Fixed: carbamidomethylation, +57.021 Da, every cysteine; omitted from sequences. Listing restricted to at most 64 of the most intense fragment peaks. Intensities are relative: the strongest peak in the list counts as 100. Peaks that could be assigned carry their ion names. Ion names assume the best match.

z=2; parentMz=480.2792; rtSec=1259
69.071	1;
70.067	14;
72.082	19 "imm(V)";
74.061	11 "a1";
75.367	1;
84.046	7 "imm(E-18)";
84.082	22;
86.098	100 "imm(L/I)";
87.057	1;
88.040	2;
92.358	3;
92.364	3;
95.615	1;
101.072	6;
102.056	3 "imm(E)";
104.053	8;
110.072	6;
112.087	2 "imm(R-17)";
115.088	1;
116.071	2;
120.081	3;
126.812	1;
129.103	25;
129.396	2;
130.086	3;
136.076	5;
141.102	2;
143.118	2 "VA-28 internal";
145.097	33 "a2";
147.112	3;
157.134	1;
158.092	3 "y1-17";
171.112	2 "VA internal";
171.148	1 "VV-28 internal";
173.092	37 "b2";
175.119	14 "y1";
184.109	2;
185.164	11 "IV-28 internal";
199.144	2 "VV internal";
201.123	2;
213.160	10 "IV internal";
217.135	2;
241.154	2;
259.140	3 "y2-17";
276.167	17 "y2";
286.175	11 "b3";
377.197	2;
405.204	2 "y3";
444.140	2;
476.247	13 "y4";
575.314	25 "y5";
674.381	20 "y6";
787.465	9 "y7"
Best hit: TAIVVAETR (confidence 99%)
Modified residues: none; Chemical formula: C41H74N12O14; Monoisotopic mass: 958.5447 Da; Mass error: -0.9 ppm; Explained intensity: 73%; Bonds covered: 7 of 8; Species: Salmo salar; Residues whose order the peaks leave open: T1-A2

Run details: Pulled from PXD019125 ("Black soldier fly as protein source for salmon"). The biological source of the sample is Salmo salar. Conditions of this sample: material: skin mucus; time: 7 weeks of feeding. For digestion, trypsin was used. Peptides were fragmented with HCD and the spectra were recorded on Q Exactive.